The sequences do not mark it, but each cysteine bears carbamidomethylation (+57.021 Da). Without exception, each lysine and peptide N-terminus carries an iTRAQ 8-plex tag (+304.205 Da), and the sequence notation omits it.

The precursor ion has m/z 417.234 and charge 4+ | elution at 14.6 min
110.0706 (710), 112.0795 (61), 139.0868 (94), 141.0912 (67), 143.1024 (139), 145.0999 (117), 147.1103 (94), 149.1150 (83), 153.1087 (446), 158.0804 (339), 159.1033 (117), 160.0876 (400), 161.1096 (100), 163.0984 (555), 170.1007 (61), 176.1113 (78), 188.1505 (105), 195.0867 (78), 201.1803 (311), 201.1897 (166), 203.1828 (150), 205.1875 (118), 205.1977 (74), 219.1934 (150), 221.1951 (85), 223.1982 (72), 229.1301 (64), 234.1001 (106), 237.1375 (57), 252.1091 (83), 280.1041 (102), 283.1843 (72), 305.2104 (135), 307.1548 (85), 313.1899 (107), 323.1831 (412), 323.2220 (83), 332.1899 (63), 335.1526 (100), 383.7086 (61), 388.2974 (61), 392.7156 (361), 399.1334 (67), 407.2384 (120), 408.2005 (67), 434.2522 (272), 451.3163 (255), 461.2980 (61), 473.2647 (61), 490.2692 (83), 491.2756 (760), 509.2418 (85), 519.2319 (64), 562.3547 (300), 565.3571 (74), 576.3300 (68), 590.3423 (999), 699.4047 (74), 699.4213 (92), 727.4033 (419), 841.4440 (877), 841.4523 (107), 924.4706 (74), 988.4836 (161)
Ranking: {"EGVHGGM[Oxidation]INK": "99%"}
Order taken from the database: none
Assigned peaks: 451.3163 is y1 +K, 565.3571 is y2 +N, 283.1843 is y2²⁺, 434.2522 is b1 +E, 491.2756 is b2 +G, 590.3423 is b3 +V, 727.4033 is b4 +H, 392.7156 is b5²⁺ +G, 841.4440 is b6 +G, 988.4836 is b7 +M[Oxidation], 473.2647 is b2-H2O, 383.7086 is b5-H2O²⁺, 562.3547 is a3, 699.4047 is a4, 195.0867 is int HG, 252.1091 is int HGG, 110.0706 is imm. H, 305.2104 is whole tag

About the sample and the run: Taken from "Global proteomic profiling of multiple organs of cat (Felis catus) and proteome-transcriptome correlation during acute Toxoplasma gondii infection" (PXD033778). The sample originates from Felis catus. Conditions of this sample: time: 7 days post-infection. The digest was prepared with trypsin. Instrument | TripleTOF 5600.